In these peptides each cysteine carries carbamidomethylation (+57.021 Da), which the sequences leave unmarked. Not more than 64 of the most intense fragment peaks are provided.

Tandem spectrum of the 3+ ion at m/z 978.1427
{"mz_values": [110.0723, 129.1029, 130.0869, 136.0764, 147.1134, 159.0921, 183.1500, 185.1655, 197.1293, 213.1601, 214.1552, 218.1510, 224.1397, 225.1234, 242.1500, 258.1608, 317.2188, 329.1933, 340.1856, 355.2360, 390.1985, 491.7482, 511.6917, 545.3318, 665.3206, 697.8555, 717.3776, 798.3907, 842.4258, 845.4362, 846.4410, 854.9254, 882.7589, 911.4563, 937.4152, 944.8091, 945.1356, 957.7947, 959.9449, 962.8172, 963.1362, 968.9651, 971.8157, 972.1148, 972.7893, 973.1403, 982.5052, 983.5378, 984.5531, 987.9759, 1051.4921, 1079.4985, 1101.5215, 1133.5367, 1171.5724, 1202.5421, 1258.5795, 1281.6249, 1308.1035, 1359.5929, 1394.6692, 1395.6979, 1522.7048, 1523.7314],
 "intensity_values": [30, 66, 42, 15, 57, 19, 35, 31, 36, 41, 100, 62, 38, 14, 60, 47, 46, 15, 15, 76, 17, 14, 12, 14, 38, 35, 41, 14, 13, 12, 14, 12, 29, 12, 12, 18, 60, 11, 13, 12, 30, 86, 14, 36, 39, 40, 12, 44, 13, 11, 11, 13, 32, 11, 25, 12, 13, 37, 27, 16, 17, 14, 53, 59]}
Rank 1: (carb)-WVGGQHPCFIIAEIGQNHQGDLDVAK [highly likely]
Elemental formula: C129H194N38O39S
Monoisotopic mass: 2931.4086 Da
From protein: N-acetylneuraminate-9-phosphate synthase (NANS, Q9NR45)
Taxon: Homo sapiens
Residues whose order the peaks leave open: W1-A12, Q16-N17, G20-D21, L22-D23
Ions assigned: 147.1134: y1; 218.1510: y2; 317.2188: y3; 545.3318: y5; 717.3776: y7; 845.4362: y8; 982.5052: y9; 491.7482: y9^2+; 1281.6249: y12; 697.8555: y13^2+; 1523.7314: y14; 854.9254: b15^2+; 129.1029: y1-H2O; 130.0869: y1-NH3; 1079.4985: y10-NH3; 110.0723: Imm-H; 159.0921: Imm-W

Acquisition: Material from Homo sapiens was analysed. Protein digestion was performed with trypsin. Frag. method: HCD.